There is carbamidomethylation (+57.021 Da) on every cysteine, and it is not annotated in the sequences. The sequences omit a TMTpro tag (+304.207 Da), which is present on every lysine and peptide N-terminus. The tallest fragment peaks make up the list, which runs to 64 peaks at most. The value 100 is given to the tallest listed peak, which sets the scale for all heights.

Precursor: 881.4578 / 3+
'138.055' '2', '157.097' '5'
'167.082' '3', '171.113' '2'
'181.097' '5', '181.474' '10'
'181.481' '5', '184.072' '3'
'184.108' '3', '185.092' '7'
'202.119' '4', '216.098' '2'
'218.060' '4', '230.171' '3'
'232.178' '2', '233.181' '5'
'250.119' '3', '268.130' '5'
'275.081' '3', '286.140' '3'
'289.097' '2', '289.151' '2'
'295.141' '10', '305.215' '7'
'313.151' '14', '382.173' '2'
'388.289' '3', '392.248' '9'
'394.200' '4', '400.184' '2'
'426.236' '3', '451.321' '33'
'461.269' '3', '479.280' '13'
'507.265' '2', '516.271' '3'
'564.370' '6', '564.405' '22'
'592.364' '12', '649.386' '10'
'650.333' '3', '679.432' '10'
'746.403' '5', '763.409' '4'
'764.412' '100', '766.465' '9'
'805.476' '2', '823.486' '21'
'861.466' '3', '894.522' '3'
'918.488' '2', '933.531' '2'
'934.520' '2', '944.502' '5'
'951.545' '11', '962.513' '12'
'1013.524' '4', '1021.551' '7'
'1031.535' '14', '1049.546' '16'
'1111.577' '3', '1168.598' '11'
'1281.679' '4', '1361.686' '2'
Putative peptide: SSLGDPTSPSQLGCGAGSDLK, 0.99
Modifications: only the fixed ones
Formula: C98[13C]14H186N26[15N]4O40S
Intensity explained: 84%
Cleavages seen: 18 of 20
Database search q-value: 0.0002
Protein: Ubiquitin carboxyl-terminal hydrolase MINDY-2 (Mindy2, Q6PDI6)
Residues: 56-76
Observed mass: 2641.352 Da
Peak annotations: [(451.321, "y1+"), (564.405, "y2+"), (679.432, "y3+"), (766.465, "y4+"), (823.486, "y5+"), (894.522, "y6+"), (951.545, "y7+"), (1111.577, "y8+"), (1168.598, "y9+"), (1281.679, "y10+"), (392.248, "b1+"), (479.280, "b2+"), (592.364, "b3+"), (649.386, "b4+"), (764.412, "b5+"), (861.466, "b6+"), (962.513, "b7+"), (1049.546, "b8+"), (1361.686, "b11+"), (805.476, "y5-H2O+"), (933.531, "y7-H2O+"), (934.520, "y7-NH3+"), (461.269, "b2-H2O+"), (746.403, "b5-H2O+"), (944.502, "b7-H2O+"), (1031.535, "b8-H2O+"), (564.370, "a3+"), (1021.551, "a8+"), (157.097, "internal SP-CO"), (167.082, "internal SP-H2O"), (171.113, "internal LG"), (185.092, "internal SP"), (216.098, "internal SQ"), (218.060, "internal GC"), (275.081, "internal GCG"), (286.140, "internal LGD"), (289.097, "internal CGA"), (295.141, "internal PSQ-H2O"), (313.151, "internal PSQ"), (400.184, "internal SPSQ"), (426.236, "internal PSQL"), (305.215, "cleaved tag")]

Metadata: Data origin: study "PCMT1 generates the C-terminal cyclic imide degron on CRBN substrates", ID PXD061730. The study covers Homo sapiens and Mus musculus. Sample conditions: run type: fraction series; material: hippocampus; tmt channels: wild type and Crbn knockout mice (4 each); fraction: 4. Proteolysis: trypsin. Instrument: Orbitrap Eclipse, HCD.